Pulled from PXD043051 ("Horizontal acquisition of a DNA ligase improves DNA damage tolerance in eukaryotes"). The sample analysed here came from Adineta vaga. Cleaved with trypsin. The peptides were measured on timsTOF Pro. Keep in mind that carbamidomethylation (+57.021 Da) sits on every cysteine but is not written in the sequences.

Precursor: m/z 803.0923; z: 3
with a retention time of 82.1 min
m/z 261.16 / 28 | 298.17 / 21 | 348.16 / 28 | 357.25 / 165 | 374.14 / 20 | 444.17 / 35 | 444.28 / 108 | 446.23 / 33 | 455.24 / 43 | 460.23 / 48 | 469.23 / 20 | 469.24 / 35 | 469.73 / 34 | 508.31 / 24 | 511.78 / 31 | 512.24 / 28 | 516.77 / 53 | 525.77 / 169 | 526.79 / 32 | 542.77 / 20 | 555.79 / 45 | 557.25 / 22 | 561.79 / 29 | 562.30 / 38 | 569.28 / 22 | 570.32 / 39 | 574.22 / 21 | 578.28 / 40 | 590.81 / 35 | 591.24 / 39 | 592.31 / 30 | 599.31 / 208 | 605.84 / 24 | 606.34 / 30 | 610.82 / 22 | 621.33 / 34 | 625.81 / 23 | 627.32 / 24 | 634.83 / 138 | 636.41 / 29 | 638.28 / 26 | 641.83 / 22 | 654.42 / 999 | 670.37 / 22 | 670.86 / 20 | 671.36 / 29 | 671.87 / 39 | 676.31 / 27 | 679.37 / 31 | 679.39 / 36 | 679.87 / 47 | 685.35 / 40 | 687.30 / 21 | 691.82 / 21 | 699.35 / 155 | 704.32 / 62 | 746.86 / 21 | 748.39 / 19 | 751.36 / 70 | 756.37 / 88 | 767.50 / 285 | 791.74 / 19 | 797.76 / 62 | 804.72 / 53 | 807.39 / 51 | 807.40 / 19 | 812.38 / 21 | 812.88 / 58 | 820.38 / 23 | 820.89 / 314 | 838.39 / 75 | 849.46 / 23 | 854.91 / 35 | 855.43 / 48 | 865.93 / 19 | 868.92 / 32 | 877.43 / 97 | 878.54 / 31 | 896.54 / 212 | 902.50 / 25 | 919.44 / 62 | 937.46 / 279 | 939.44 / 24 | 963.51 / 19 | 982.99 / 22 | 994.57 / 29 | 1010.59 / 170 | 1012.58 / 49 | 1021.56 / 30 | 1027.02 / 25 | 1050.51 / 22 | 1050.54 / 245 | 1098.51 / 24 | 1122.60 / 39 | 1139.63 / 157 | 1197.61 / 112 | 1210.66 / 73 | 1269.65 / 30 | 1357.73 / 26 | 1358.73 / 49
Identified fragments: none
Suggested sequence: no peptide assigned
Measured neutral mass: 2406.255 Da